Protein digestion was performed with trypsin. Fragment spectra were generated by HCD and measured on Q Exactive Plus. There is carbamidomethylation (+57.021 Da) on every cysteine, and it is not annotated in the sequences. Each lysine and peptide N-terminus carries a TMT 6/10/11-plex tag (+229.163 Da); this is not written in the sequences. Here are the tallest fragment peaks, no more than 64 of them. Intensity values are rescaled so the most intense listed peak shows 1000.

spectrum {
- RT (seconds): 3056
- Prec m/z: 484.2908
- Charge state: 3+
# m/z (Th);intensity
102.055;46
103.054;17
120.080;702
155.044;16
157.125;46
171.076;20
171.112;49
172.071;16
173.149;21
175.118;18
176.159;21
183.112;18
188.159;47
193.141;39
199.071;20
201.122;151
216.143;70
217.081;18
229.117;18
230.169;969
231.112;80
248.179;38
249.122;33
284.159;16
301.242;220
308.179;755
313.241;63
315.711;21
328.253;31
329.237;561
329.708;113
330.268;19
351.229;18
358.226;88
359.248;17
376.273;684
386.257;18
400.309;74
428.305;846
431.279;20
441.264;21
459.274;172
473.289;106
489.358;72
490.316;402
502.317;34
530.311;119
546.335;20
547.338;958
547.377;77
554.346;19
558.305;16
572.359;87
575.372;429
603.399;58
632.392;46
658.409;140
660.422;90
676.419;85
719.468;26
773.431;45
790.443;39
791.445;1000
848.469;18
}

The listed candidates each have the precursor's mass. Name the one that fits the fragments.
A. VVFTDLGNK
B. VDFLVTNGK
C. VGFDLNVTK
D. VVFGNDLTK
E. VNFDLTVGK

A; VVFTDLGNK.

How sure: confident
Peak assignments: 120.080 = imm(F); 171.112 = internal LG; 172.071 = internal GN; 199.071 = internal TD-H2O; 201.122 = internal DL-CO; 217.081 = internal TD; 229.117 = internal DL; 230.169 = cleaved tag; 231.112 = internal FT-H2O; 249.122 = internal FT; 301.242 = a1; 329.237 = b1; 359.248 = y1-NH3; 376.273 = y1; 400.309 = a2; 428.305 = b2; 473.289 = y2-NH3; 490.316 = y2; 530.311 = y3-NH3; 547.338 = y3; 547.377 = a3; 575.372 = b3; 658.409 = b4-H2O; 660.422 = y4; 676.419 = b4; 773.431 = b5-H2O; 791.445 = b5